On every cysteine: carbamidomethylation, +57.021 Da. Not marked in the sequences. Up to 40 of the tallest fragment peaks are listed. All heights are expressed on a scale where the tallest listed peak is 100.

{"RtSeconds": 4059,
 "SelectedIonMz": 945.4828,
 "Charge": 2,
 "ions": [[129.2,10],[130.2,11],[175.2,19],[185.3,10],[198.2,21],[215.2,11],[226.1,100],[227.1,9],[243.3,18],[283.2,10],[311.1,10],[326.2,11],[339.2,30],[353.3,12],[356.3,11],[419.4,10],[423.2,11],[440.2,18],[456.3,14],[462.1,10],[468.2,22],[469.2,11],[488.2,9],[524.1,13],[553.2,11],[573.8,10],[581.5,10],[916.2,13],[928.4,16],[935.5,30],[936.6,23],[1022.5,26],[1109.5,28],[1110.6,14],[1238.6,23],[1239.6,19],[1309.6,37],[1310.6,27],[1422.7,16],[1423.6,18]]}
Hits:
1. PQLELAESSPAASFLSSR 99%
Chemical formula: C82H132N22O29
Intensity explained: 65%
Backbone bonds with an ion: 10 of 17
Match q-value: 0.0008
Source protein: 2-(3-amino-3-carboxypropyl)histidine synthase subunit 2 (DPH2, Q9BQC3)
Stretches of unproven order: P1-Q2, P10-F14, L15-S17
Marked peaks: y1 at 175.2 | a2 at 198.2 | b2 at 226.1 | a3 at 311.1 | b3 at 339.2 | a4 at 440.2 | y4 at 462.1 | b4 at 468.2 | b5 at 581.5 | y9 at 935.5 | y10 at 1022.5 | y11 at 1109.5 | y11 M+1 at 1110.6 | y12 at 1238.6 | y12 M+1 at 1239.6 | y13 at 1309.6 | y13 M+1 at 1310.6 | y14 at 1422.7 | y14 M+1 at 1423.6

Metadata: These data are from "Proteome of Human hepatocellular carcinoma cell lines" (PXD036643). The biological material was derived from Homo sapiens. Conditions of this sample: run type: fraction series; strain: HCCLM3; material: cultured cells; health: hepatocellular carcinoma; medium: DMEM with 10% fetal bovine serum; extract: whole-cell lysate tryptic peptides, high-pH reversed-phase fractionated; fraction: 5. The protease here was trypsin. Data were collected with HCD fragmentation on Q Exactive HF. Low-resolution MS/MS; allow 0.5 m/z on fragment masses.